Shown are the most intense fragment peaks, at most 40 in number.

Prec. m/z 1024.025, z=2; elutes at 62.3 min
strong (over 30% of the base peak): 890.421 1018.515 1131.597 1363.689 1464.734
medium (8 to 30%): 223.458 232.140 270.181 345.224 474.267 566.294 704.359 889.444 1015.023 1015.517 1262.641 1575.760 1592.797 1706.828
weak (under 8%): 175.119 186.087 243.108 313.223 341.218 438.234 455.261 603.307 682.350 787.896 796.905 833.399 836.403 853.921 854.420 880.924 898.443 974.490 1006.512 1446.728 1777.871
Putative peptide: VGIANQTTMLKGETEEIGR
P(correct): 99%
Could also be: none found
Modifications: none; Chemical formula: C85H147N25O31S; Monoisotopic mass: 2046.0416 Da; Explained intensity: 92%; Backbone bonds with an ion: 17 of 18; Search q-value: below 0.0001; Taxon: Cajanus cajan; Observed mass: 2046.035 Da; Order not fixed by the main ion series: G2-I3
Fragment assignments: [(175.119, "y1"), (186.087, "internal-AN"), (232.140, "y2"), (243.108, "internal-NQ"), (270.181, "b3"), (313.223, "a4"), (341.218, "b4"), (345.224, "y3"), (438.234, "b5-NH3"), (455.261, "b5"), (474.267, "y4"), (603.307, "y5"), (682.350, "y12^2"), (704.359, "y6"), (787.896, "y14-H2O^2"), (796.905, "y14^2"), (833.399, "y7"), (853.921, "y15^2"), (854.420, "y15^2 13C"), (880.924, "y16-NH3^2"), (889.444, "y16^2"), (890.421, "y8"), (898.443, "b9-H2O"), (974.490, "y18^2"), (1015.023, "prec-H2O^2"), (1015.517, "prec-NH3^2"), (1018.515, "y9"), (1131.597, "y10"), (1262.641, "y11"), (1363.689, "y12"), (1446.728, "y13-H2O"), (1464.734, "y13"), (1575.760, "y14-NH3"), (1592.797, "y14"), (1706.828, "y15"), (1777.871, "y16")]

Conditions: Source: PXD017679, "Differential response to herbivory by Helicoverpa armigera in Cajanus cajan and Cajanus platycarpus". Source species: Cajanus cajan. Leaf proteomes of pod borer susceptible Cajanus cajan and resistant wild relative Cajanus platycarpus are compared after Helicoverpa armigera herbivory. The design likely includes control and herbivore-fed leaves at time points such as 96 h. Recorded for this sample: material: leaf. Digestion was done with trypsin. MS used: Q Exactive HF.